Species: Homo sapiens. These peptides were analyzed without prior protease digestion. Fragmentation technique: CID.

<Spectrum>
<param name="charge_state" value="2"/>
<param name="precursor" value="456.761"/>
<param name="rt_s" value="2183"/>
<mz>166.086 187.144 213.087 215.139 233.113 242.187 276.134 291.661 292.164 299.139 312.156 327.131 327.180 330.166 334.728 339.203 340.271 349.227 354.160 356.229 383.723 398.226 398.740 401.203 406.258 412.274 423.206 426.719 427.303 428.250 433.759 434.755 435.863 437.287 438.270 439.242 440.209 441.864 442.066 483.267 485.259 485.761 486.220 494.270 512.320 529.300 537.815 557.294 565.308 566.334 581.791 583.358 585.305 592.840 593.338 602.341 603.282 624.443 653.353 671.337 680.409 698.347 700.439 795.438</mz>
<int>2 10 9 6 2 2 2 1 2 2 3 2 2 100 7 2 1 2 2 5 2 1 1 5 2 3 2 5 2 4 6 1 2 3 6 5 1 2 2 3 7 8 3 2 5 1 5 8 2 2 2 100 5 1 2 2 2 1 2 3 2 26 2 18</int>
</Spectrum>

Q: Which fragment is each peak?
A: 233.11 [y2], 330.17 [y3], 401.20 [y4], 557.29 [y6], 671.34 [y7], 242.19 [b2], 356.23 [b3], 512.32 [b5], 583.36 [b6], 680.41 [b7], 795.44 [b8], 398.23 [b8++], 312.16 [y3-H2O], 339.20 [b3-NH3], 437.29 [b4-H2O], 438.27 [b4-NH3], 566.33 [b6-NH3], 213.09 [internal PD]

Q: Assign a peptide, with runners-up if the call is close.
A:
- KLNVGAPDV (confident, 99%)

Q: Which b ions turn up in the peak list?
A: b2, b3, b5, b6, b7 and b8.